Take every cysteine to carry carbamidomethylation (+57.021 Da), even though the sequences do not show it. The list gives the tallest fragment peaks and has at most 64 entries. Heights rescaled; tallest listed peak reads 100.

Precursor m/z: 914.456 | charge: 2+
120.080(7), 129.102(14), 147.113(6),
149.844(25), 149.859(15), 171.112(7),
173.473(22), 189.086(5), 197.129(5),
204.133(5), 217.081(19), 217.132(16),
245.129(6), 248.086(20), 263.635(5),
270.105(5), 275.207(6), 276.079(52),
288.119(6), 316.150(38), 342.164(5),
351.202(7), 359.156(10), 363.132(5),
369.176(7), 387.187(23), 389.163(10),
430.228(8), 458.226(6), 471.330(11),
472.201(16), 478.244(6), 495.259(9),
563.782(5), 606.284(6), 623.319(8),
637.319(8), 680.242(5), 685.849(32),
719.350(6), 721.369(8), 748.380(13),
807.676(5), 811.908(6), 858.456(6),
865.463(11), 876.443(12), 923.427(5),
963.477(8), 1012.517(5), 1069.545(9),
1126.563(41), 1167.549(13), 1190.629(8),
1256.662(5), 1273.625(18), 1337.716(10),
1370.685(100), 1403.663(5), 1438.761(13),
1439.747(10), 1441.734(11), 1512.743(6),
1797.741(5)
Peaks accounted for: y(12) = 1370.685, y(10) = 1126.563, b(3) = 316.150, y(12)++ = 685.849, b(4) = 387.187, b(2) = 217.081, y(11) = 1273.625, internal PF-CO = 217.132, y(1)-H2O = 129.102, y(14)-NH3++ = 748.380, y(7) = 865.463, y(13) = 1441.734, y(9) = 1069.545, y(5) = 495.259, y(6) = 623.319, y(11)++ = 637.319, y(13)++ = 721.369, a(5) = 430.228, internal VA = 171.112, y(3) = 351.202, b(4)-H2O = 369.176, immonium F = 120.080, internal PF = 245.129, b(5) = 458.226, y(6)-NH3 = 606.284, y(1) = 147.113, y(14) = 1512.743, y(8) = 1012.517, a(2) = 189.086, y(2) = 204.133, b(13)-NH3 = 1403.663, y(10)++ = 563.782
Sequence: TDVAAPFGGFK(gg)QSGFGK
Certainty: near certain
Mods: a diglycine remnant of ubiquitin on K11
Molecular formula: C83H122N22O25
Cleavages seen: 14 of 16
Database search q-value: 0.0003
Protein: Cytosolic 10-formyltetrahydrofolate dehydrogenase (Aldh1l1, Q8R0Y6)
Location: 866-882
Organism: Mus musculus

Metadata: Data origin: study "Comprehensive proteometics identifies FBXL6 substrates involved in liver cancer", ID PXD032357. This sample is of Mus musculus origin. The study asks how FBXL6 overexpression in hepatocytes drives hepatocellular carcinoma by profiling ubiquitinated proteins. Liver tissues were compared: normal liver, tumour-adjacent tissue and HCC tumours from Fbxl6 LSL;Alb-Cre and Alb-Cre mice, with two replicates per tissue group. Conditions of this sample: material: liver tissue; health: normal tissue. Enzymatic digestion was performed using trypsin. MS instrument: Orbitrap Fusion | fragmentation: HCD.